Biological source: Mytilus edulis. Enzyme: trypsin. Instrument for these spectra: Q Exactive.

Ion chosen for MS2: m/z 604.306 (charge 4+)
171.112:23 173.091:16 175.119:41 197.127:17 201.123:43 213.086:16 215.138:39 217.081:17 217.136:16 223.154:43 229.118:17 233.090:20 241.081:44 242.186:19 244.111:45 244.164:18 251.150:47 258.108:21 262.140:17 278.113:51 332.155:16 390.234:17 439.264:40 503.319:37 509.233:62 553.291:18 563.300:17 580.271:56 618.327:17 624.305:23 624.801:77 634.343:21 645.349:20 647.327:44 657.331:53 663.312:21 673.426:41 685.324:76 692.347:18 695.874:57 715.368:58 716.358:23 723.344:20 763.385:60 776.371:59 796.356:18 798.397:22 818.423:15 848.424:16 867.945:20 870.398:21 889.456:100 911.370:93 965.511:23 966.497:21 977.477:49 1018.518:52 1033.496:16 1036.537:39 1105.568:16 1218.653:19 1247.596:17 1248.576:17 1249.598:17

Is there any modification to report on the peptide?
No, none to report.

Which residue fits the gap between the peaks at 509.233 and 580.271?
The two peaks differ by 71.038; this matches alanine (A), residue mass 71.037.

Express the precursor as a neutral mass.
2413.195 Da, where the mass equals 4 times (m/z − 1.00728).

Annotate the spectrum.
a2	223.15
b2	251.15
y2	262.14
b6-H2O++	332.16
y3	390.23
y4	503.32
b4	509.23
y9++	553.29
b5	580.27
y11++	645.35
b6-H2O	663.31
y12++	695.87
b7	796.36
y7	848.42
b8	911.37
y8	977.48
y9	1105.57
y10	1218.65

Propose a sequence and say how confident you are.
HIEEATDDLTALKEETDIKDK, probability 0.99

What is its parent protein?
Protein OS-9 (MEDL_36073, A0A8S3SX54), residues 500 to 520; it is shared, with other genes numbering 1.

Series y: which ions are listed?
y2, y3, y4, y7, y8, y9, y10, y11 and y12.